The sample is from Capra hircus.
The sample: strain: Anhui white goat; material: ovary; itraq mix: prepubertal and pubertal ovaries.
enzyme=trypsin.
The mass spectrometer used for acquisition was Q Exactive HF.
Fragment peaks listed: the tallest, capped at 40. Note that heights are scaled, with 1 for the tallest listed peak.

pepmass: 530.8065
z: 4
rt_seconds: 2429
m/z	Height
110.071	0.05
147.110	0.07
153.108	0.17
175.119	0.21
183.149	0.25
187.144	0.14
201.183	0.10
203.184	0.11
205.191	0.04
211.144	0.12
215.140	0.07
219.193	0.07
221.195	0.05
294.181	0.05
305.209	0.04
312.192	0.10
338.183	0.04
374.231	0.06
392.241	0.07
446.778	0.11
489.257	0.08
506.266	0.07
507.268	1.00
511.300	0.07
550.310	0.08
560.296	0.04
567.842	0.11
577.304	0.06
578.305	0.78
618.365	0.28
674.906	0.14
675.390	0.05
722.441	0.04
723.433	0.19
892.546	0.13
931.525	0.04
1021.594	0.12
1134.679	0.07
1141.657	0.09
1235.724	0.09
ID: (itraq8)-SDAPPLTLEGIK(itraq8)DR (confident, 99%)
Molecular formula: C79[13C]14H158N24[15N]2O29 | Monoisotopic mass: 2119.2098 Da | Mass error: -6.1 ppm | Explained intensity: 80% | Backbone bonds with an ion: 11 of 13 | Precursor neutral mass: 2119.197 Da | Peptide ends: one end was not made by the enzyme
Ions assigned: 507.268 (b2) | 578.305 (b3) | 618.365 (y8^2+) | 183.149 (internal-PL-CO) | 175.119 (y1) | 723.433 (y10^2+) | 674.906 (y9^2+) | 187.144 (internal-LT-CO) | 892.546 (y5) | 211.144 (internal-PL) | 1021.594 (y6) | 446.778 (y5^2+) | 567.842 (y7^2+) | 312.192 (internal-PLT) | 1235.724 (y8) | 550.310 (a3) | 489.257 (b2-H2O) | 215.140 (internal-LT) | 511.300 (y6^2+) | 392.241 (b1) | 1134.679 (y7) | 294.181 (internal-PLT-H2O) | 722.441 (y3) | 560.296 (b3-H2O)